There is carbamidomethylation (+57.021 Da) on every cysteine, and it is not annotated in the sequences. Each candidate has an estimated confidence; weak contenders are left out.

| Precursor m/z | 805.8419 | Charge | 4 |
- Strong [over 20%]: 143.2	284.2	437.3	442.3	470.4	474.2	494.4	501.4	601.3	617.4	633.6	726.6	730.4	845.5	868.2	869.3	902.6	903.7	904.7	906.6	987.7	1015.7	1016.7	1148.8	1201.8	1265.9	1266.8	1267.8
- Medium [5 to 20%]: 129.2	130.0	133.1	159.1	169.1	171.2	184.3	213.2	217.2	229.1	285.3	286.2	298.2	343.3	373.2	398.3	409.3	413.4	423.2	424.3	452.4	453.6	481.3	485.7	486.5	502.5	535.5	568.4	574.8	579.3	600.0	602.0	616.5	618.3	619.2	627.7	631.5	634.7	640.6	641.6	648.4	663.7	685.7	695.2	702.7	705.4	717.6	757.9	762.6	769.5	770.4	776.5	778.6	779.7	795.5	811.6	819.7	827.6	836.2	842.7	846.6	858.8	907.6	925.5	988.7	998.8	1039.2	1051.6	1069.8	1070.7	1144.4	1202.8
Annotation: 535.5 is y8 2+, 617.4 is b5, 618.3 is b5 isotope, 633.6 is y10 2+, 640.6 is y5, 726.6 is y11 2+, 730.4 is b6, 769.5 is y6, 819.7 is y13 2+, 827.6 is b7-H2O, 845.5 is b7, 846.6 is b7 isotope, 868.2 is y14 2+, 902.6 is b8, 903.7 is b8 isotope, 906.6 is y7, 907.6 is y7 isotope, 1015.7 is b9, 1016.7 is b9 isotope, 1039.2 is y18 2+, 1051.6 is y8-H2O, 1069.8 is y8, 1070.7 is y8 isotope, 1265.9 is y10, 1266.8 is y10 isotope
Hits: {"GFCHDLN(deam)GIQGGNNPDAWPVYHEGCM(ox)EK as its M+1 isotope": "80%", "GFCHDLN(deam)GIQGGNN(deam)PDAWPVYHEGCM(ox)EK": "5%"}
Observed mass: 3219.338 Da (M+1 peak)

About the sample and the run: The sample material stems from Sus scrofa domesticus. Proteomics of seminal plasma extracellular vesicles from boars with extremely high or low sperm motility, to find protein biomarkers related to sperm motility. Twelve boars were studied, six per motility group. The sample: strain: Yorkshire; material: seminal plasma extracellular vesicles; extract: ultracentrifugation-isolated vesicles, urea lysis, FASP trypsin digest. Proteins were proteolysed with trypsin. Data were collected with HCD fragmentation on Orbitrap Fusion. Fragment tolerance: 0.5 m/z.